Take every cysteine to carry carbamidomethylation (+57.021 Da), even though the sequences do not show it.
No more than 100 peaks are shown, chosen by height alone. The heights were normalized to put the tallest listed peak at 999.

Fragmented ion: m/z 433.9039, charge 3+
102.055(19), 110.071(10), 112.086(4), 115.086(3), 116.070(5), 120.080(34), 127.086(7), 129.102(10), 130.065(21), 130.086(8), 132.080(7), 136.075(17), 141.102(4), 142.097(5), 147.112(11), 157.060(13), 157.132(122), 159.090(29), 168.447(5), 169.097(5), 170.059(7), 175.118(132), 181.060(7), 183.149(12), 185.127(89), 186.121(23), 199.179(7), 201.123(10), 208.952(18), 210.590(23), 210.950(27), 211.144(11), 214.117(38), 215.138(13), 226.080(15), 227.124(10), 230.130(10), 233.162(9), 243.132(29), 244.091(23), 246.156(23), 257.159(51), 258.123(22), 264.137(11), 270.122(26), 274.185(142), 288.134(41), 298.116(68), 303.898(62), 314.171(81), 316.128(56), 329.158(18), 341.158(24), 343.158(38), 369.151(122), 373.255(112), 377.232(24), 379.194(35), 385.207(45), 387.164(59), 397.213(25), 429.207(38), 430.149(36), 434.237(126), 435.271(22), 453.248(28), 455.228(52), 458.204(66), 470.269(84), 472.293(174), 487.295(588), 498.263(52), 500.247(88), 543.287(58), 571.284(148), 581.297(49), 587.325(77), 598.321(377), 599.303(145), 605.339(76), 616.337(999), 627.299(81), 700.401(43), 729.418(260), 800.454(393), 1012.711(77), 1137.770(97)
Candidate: AIEWAIENVVR
ID confidence: very high
Calculated mass: 1298.6983 Da
Precursor mass error: -6.5 ppm
Share of listed intensity explained: 71%
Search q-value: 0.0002
Source protein: UspA domain-containing protein (PPAR00522_LOCUS14004, A0A7S0VC41)
Protein positions: 18-28
Measured neutral mass: 1298.690 Da
Order taken from the database: A1-I2
Labelled peaks:
mz,ion
175.118,y1
274.185,y2
373.255,y3
487.295,y4
616.337,y5
729.418,y6
800.454,y7
185.127,b2
314.171,b3
500.247,b4
571.284,b5
257.159,y2-NH3
470.269,y4-NH3
598.321,y5-H2O
157.132,a2
543.287,a5
186.121,int. NV-CO
214.117,int. NV
215.138,int. IE-CO
226.080,int. EN-H2O
230.130,int. WA-CO
243.132,int. IE
244.091,int. EN
258.123,int. WA
288.134,int. EW-CO
298.116,int. EW-H2O
316.128,int. EW
343.158,int. ENV
369.151,int. EWA-H2O
387.164,int. EWA
429.207,int. IEW
102.055,immonium E
112.086,immonium R-NH3
159.090,immonium W

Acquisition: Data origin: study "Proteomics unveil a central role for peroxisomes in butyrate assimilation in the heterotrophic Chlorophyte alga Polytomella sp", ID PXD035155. Source organism: Polytomella sp. SAG 198.80. The peptides come from proteins digested with trypsin. MS/MS acquired on Q Exactive HF.